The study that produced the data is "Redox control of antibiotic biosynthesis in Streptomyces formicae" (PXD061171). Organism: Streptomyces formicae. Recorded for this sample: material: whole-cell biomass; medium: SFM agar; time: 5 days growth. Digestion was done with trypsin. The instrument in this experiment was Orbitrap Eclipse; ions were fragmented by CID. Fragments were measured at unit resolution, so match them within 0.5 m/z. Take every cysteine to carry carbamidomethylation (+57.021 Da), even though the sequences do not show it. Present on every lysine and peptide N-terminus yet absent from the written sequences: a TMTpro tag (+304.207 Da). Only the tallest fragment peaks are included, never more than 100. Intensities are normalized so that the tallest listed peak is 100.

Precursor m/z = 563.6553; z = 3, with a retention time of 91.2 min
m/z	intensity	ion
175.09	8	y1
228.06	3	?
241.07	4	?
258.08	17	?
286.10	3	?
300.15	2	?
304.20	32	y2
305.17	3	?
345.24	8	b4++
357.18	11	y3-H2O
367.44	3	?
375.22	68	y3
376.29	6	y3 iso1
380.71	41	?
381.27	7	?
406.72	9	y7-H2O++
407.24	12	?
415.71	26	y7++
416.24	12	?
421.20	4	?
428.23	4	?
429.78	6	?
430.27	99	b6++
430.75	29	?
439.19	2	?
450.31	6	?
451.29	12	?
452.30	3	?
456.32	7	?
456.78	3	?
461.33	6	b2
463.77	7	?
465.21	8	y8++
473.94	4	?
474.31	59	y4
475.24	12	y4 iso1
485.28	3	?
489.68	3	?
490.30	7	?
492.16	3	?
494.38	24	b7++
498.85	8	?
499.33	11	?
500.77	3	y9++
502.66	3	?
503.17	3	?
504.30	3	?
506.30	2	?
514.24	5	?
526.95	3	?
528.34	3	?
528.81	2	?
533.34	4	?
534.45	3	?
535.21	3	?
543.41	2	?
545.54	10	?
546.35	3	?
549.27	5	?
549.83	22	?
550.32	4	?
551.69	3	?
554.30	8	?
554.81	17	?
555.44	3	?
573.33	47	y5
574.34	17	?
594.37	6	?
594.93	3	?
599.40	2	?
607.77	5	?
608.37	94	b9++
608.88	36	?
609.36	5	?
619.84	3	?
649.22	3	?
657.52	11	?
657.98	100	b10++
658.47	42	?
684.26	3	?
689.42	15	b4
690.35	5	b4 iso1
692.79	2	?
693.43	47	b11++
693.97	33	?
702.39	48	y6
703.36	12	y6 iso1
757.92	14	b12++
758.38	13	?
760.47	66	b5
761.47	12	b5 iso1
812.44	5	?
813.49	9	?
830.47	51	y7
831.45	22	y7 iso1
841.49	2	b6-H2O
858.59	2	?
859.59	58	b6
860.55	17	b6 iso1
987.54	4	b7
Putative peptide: GVLDAVQEVVAER [confident, 99%]
Elemental formula: C67[13C]7H126N18[15N]2O24
Share of listed intensity explained: 65%
Backbone bonds with an ion: 10 of 12
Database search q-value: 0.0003
Taxon: Streptomyces formicae